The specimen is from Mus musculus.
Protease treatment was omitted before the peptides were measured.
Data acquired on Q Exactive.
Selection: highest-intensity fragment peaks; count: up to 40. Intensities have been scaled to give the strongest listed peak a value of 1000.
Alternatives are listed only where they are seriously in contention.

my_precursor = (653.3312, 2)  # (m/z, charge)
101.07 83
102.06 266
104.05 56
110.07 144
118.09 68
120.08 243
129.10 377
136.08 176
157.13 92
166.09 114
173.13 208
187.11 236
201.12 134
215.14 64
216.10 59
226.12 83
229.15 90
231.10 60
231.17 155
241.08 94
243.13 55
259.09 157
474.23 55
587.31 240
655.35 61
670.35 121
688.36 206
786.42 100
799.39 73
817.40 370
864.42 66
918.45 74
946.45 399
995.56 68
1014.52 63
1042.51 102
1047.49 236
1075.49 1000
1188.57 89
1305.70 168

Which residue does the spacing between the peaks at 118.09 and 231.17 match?
The distance between the peaks is 113.08, which fits the residue mass of leucine or isoleucine (L/I), 113.08.

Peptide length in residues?
Length: 11 residues.

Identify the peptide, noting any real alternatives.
{"RSETITEEELV": "firm"}

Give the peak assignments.
- b9, 1075.49
- b8, 946.45
- b7, 817.40
- immonium E, 102.06
- b5, 587.31
- a9, 1047.49
- b6, 688.36
- internal EE, 259.09
- y2, 231.17
- b6-18, 670.35
- internal EE-18, 241.08
- b10, 1188.57
- a8, 918.45
- b7-18, 799.39
- y1, 118.09
- internal TI, 215.14
- internal ET, 231.10
- b4, 474.23
- internal EL, 243.13

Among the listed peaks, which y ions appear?
y1 and y2.